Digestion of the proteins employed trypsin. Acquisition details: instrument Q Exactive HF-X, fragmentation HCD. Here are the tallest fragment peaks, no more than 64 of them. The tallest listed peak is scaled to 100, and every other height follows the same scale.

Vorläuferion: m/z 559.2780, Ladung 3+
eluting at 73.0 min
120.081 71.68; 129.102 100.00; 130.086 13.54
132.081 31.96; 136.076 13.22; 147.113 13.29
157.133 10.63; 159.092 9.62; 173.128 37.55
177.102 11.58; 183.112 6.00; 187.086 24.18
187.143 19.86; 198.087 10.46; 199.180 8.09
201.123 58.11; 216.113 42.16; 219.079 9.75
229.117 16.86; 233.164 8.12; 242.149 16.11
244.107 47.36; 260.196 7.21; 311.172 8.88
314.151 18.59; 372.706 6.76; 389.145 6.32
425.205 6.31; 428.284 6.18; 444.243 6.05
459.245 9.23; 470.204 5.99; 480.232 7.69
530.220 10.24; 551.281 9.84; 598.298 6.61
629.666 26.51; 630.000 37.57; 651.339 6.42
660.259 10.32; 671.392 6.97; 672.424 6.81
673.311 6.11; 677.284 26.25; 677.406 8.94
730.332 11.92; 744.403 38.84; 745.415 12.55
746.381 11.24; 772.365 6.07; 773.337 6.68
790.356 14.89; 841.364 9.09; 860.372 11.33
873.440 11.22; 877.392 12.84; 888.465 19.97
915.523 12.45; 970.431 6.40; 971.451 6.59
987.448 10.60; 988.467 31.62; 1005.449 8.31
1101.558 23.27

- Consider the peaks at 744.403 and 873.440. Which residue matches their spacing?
  Spacing 129.037 -> glutamate (E), residue mass 129.043.

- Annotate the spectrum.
  - 129.102: y1-H2O
- 130.086: y1-NH3
- 147.113: y1
- 159.092: Imm-W
- 216.113: a2
- 244.107: b2
- 372.706: y6++
- 470.204: internal PGEW
- 551.281: y9++
- 598.298: internal PGEWK
- 651.339: y11++
- 744.403: y6
- 873.440: y7
- 971.451: y8-NH3
- 988.467: y8
- 1101.558: y9

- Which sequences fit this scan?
  1) GWMSILDEPGEWKK, 0.99

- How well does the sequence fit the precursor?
  From the calculated m/z, 559.2765, an error of +2.7 ppm follows.